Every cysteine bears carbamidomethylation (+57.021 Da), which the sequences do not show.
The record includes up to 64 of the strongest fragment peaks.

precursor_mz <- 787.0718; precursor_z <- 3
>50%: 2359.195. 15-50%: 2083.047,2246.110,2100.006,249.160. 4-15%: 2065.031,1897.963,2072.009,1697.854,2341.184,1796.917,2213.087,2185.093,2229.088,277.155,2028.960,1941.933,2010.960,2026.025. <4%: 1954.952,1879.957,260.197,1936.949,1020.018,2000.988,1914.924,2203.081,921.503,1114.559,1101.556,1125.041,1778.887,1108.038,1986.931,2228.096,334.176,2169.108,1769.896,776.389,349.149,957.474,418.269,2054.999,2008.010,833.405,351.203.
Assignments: 260.197 (y2 +LK), 418.269 (y4 +SA), 1697.854 (y16), 1796.917 (y17 +V), 1897.963 (y18 +T), 2026.025 (y19 +Q), 2083.047 (y20 +G), 2246.110 (y21 +Y), 277.155 (b2 +IY), 334.176 (b3 +G), 1941.933 (b18), 2028.960 (b19 +S), 2100.006 (b20 +A), 2213.087 (b21 +L), 1879.957 (y18-H2O), 2008.010 (y19-H2O), 2065.031 (y20-H2O), 2228.096 (y21-H2O), 2229.088 (y21-NH3), 1114.559 (y21-H2O++), 2010.960 (b19-H2O), 249.160 (a2), 2072.009 (a20), 2185.093 (a21), 2359.195 (precursor), 349.149 (YGQ internal)
Putative peptide: IYGQTVGIIGNNGILFNESALK, carrying a calcium ion in place of two protons (+37.947 Da) at an undetermined site
Confidence in the match: 40%
Measured neutral mass: 2358.194 Da

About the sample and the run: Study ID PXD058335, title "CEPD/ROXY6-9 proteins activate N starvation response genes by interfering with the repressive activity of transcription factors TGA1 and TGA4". In terms of species, the sample is from Arabidopsis thaliana. The peptides result from digestion with trypsin. Acquired on Q Exactive HF. The software merged each recognised isotope cluster into one peak at charge 1.